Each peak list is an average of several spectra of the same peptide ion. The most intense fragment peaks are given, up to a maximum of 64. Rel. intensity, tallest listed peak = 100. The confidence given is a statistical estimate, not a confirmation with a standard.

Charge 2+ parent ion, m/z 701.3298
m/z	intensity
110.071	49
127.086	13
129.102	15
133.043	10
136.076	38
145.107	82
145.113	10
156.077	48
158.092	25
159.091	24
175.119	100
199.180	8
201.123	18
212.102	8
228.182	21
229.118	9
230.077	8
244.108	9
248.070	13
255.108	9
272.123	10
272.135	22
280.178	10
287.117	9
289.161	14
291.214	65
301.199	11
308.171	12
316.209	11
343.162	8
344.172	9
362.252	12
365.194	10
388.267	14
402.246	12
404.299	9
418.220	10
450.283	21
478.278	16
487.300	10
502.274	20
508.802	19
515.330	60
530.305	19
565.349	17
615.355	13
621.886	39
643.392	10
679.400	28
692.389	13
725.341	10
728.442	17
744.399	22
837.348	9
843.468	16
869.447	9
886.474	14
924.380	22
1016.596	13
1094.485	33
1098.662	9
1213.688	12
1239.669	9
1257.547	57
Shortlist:
1. [iTRAQ4plex]-YGLSC[Carbamidomethyl]MQGWR, almost certain, 99%
Modifications: an iTRAQ 4-plex tag on the N-terminus and carbamidomethylation on C5 | Molecular formula: C58[13C]3H92N17[15N]O16S2
Peak assignments: 175.119 [y1], 145.107 [intact tag], 136.076 [immonium Y], 1094.485 [y9], 158.092 [y1-NH3], 159.091 [immonium W], 924.380 [y7], 450.283 [a3], 478.278 [b3], 308.171 [b1], 418.220 [y3], 725.341 [b5], 280.178 [a1], 133.043 [immonium C(cam)], 365.194 [b2], 837.348 [y6], 344.172 [y2-NH3]

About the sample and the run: Sample: Plasmodium falciparum. The data were collected using HCD fragmentation.